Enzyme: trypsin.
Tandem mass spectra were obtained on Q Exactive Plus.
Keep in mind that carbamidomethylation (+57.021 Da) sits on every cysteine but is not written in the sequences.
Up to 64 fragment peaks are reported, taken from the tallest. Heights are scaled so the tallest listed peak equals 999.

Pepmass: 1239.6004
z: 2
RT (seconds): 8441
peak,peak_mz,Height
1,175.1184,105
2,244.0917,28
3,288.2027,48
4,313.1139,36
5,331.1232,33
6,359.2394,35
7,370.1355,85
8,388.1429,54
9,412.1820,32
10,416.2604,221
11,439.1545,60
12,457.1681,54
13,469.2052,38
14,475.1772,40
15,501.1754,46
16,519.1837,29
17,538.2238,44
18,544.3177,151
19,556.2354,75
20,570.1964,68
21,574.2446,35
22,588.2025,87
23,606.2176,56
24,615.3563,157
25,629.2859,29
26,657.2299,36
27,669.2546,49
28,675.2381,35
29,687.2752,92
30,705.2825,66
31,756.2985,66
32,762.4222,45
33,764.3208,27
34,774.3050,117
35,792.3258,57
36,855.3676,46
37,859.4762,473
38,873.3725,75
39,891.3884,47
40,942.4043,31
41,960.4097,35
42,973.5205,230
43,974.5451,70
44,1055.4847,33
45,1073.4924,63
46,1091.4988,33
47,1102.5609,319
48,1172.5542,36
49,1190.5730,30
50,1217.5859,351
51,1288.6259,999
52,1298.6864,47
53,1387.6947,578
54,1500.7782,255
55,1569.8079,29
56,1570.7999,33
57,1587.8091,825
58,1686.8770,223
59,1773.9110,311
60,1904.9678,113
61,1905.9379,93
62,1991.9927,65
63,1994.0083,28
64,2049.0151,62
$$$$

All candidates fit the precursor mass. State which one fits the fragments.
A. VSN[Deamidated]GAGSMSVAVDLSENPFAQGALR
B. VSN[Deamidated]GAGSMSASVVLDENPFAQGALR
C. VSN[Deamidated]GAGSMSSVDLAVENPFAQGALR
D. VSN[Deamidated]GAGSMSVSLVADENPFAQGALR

Answer D: VSN[Deamidated]GAGSMSVSLVADENPFAQGALR. The b and y ion matches total 20 for A, 19 for B, 19 for C and 24 for D.

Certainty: 90%
What each peak is: {"y1": 175.12, "int(EN)": 244.09, "y2": 288.20, "int(SN[Deamidated]GA)": 331.12, "y3": 359.24, "b5-H2O": 412.18, "y4": 416.26, "b6-H2O": 469.21, "y5": 544.32, "b7-H2O": 556.24, "b7": 574.24, "y6": 615.36, "b8-H2O": 687.28, "b8": 705.28, "y7": 762.42, "b9-H2O": 774.31, "y8": 859.48, "b10-H2O": 873.37, "b10": 891.39, "b11-H2O": 960.41, "y9": 973.52, "b12-H2O": 1073.49, "b12": 1091.50, "y10": 1102.56, "b13-H2O": 1172.55, "b13": 1190.57, "y11": 1217.59, "y12": 1288.63, "y13": 1387.69, "y14": 1500.78, "y15-H2O": 1569.81, "y15-H2O iso1": 1570.80, "y15": 1587.81, "y16": 1686.88, "y17": 1773.91, "y19": 1991.99, "y20": 2049.02}